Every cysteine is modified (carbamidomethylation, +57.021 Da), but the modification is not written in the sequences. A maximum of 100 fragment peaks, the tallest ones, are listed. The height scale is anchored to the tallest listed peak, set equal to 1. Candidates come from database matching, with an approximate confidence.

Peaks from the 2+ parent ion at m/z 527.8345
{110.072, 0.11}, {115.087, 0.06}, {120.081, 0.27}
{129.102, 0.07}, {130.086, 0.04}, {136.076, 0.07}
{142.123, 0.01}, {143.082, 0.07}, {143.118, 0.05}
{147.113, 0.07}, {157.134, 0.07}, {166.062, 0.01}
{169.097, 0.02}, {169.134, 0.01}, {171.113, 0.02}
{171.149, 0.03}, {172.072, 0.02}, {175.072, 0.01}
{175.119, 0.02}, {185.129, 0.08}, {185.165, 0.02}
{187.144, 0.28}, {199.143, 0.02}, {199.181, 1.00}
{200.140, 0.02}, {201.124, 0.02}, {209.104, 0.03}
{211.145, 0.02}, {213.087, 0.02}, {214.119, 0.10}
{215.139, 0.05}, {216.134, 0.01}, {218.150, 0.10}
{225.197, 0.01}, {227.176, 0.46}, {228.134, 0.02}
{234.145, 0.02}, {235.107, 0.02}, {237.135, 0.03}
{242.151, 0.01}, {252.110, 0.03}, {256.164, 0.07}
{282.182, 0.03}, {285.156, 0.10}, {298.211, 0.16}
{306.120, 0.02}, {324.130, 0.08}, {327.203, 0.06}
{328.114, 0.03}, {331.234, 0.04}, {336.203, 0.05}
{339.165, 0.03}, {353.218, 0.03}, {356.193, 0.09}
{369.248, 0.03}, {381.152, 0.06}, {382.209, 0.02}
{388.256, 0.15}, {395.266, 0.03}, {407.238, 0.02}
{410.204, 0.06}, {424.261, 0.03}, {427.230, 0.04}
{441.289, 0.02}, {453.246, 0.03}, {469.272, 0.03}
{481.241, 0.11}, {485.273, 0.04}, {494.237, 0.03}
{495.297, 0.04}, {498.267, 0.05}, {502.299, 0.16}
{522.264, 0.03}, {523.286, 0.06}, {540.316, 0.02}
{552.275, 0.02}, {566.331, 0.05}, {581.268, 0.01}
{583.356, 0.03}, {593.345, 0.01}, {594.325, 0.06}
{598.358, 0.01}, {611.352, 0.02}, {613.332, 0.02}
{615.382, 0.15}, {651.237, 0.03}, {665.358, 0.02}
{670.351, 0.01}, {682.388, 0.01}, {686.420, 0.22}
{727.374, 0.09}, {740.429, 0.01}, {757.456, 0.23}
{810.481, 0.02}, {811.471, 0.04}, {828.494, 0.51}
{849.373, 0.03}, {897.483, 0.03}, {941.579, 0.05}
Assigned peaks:
115.087  internal-AA-CO
129.102  y1-H2O
130.086  y1-NH3
143.082  internal-AA
143.118  internal-GL-CO
147.113  y1
157.134  internal-LA-CO
171.113  internal-GL
172.072  internal-NG
185.129  internal-LA
199.181  a2
200.140  y2-H2O
201.124  y2-NH3
214.119  internal-AAA
218.150  y2
227.176  b2
228.134  internal-LN
242.151  internal-GLA
256.164  internal-LAA
285.156  internal-LNG
298.211  b3
327.203  internal-LAAA
331.234  y3
356.193  internal-ALNG
369.248  b4
388.256  y4
485.273  y5-NH3
502.299  y5
598.358  y6-NH3
615.382  y6
686.420  y7
740.429  y8-NH3
757.456  y8
811.471  y9-NH3
828.494  y9
941.579  y10
Candidates, best first: {"LLAAALNGLAK": "very high, 99%"}
Mods: none | Calculated mass: 1053.6546 Da | Precursor mass error: -0.2 ppm | Explained intensity: 63% | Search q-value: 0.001 | Observed mass: 1053.654 Da | Stretches of unproven order: none

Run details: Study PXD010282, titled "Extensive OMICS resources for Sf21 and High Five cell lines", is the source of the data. Species in the dataset: Spodoptera frugiperda and Trichoplusia ni. The sample: strain: Sf21; material: cells; extract: tryptic peptides, high pH reversed-phase prefractionated; method: MaxQuant Andromeda peak list, HCD FTMS. Protein digestion was performed with trypsin. Charge deconvolution was applied to those fragments whose charge was readable.